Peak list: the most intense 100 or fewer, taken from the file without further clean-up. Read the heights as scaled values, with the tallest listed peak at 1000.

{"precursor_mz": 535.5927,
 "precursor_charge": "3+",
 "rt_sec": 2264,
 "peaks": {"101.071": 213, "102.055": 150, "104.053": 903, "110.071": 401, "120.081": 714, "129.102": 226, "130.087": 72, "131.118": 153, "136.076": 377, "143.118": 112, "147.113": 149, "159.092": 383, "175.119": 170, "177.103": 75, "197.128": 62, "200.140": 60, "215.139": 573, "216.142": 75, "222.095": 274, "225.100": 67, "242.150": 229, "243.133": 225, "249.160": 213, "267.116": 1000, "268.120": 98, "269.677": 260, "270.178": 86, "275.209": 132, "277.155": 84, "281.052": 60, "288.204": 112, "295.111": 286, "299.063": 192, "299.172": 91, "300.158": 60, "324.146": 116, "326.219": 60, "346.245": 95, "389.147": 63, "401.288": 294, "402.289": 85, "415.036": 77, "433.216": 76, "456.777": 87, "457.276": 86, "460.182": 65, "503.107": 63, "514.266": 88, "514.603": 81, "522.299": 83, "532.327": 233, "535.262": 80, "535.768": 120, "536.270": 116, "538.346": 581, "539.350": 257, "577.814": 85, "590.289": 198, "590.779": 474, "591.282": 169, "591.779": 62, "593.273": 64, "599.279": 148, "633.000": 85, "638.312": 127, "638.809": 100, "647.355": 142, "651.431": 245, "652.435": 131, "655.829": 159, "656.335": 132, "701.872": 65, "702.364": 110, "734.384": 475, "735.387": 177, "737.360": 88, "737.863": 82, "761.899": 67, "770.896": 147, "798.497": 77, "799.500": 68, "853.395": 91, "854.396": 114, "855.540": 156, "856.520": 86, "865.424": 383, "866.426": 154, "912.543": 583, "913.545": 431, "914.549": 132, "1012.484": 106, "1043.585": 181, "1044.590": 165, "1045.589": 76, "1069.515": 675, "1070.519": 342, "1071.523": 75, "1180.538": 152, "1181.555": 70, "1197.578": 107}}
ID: MYLQGFMSDWAKK
Confidence: 0.99
Modifications: none
Molecular formula: C74H109N17O19S2
Theoretical neutral mass: 1603.7527 Da
Mass error: +2.2 ppm
Explained intensity: 54%
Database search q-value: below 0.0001
From protein: Peptidoglycan glycosyltransferase (Celly_1413, F0RHX6)
Residues: 283-295
Neutral mass: 1603.756 Da
Order not fixed by the main ion series: none
Interpreted peaks: a(2) 267.116; M immonium 104.053; F immonium 120.081; y(9) 1069.515; y(6) 734.384; y(10)-NH3 2+ 590.779; W immonium 159.092; y(7) 865.424; Y immonium 136.076; y(9) iso1 1070.519; b(2) 295.111; y(4) 532.327; int. LQ 242.150; y(1)-H2O 129.102; int. YL-CO 249.160; Q immonium 101.071; y(10)-H2O 2+ 590.289; y(6) iso1 735.387; y(10)-NH3 2+ iso1 591.282; y(11) 2+ 655.829; y(7) iso1 866.426; y(10)-NH3 1180.538; y(1) 147.113; y(10) 2+ 599.279; y(5) 647.355; y(2) 275.209; y(11) 2+ iso1 656.335; y(10) 1197.578; y(8) 1012.484; a(2) iso1 268.120; y(3) 346.245; int. LQG 299.172; y(12) 2+ 737.360; int. YL 277.155; y(12) 2+ iso1 737.863; y(7) 2+ 433.216; y(9) iso2 1071.523; y(1)-NH3 130.087; int. SDWA 460.182; b(5) 593.273; int. SDW 389.147; y(10)-NH3 2+ iso2 591.779; int. AK 200.140
Another precursor seems to contribute: LEGIWHSGSQMGGFIHLLR, charge 4, m/z 535.28; its peaks: y(1) 175.119; b(2) 243.133; y(2) 288.204; b(3) 300.158; y(3) 401.288; y(4) 538.346; y(5) 651.431; y(6) 798.497; y(8) 912.543; y(9) 1043.585

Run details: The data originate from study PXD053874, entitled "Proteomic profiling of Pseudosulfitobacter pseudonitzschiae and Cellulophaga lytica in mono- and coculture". Species in the dataset: Cellulophaga lytica and Pseudosulfitobacter pseudonitzschiae. Sample conditions: material: cells from agar colonies; medium: RMAR agar (1.2% agar). Protein digestion was performed with trypsin. Instrument: Orbitrap Exploris 480 (fragmentation by HCD).